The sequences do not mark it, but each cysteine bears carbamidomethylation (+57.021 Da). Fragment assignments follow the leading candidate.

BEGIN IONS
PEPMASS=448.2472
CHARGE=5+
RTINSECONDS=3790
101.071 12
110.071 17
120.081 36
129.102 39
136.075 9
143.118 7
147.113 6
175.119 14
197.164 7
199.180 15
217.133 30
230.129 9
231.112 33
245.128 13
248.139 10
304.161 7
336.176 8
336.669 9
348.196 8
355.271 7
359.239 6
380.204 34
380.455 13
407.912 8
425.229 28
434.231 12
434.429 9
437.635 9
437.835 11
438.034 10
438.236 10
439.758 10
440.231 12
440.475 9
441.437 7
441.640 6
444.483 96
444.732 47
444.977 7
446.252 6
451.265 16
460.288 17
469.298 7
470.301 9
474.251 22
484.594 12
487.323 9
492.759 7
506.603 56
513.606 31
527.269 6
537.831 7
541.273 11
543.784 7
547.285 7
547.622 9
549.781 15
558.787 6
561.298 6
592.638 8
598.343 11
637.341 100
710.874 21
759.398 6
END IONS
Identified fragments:
ion	m/z
y1	175.119
y3	359.239
y4	460.288
y8++	469.298
y9++	537.831
y10+++	407.912
y11+++	446.252
y12+++	484.594
y13+++	513.606
y14+++	547.285
b3	355.271
b4	470.301
b14+++	547.622
imm Q	101.071
imm H	110.071
imm F	120.081
First choice: KLLDQTSDDFHKVLHTAIR
Reliability: 0.99
Other possibilities: nothing close
Modifications: none
Theoretical neutral mass: 2236.1964 Da
Precursor error: +1.4 ppm
Bonds covered: 13 of 18
Measured neutral mass: 2236.200 Da
Stretches of unproven order: K1-L3, K12-L14, A17-I18

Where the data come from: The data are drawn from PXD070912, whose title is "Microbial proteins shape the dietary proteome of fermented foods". The sample: material: tempeh; extract: SDS lysate, S-Trap tryptic peptides. The enzyme used for digestion was trypsin. How were the spectra acquired? On Orbitrap Exploris 480, using HCD.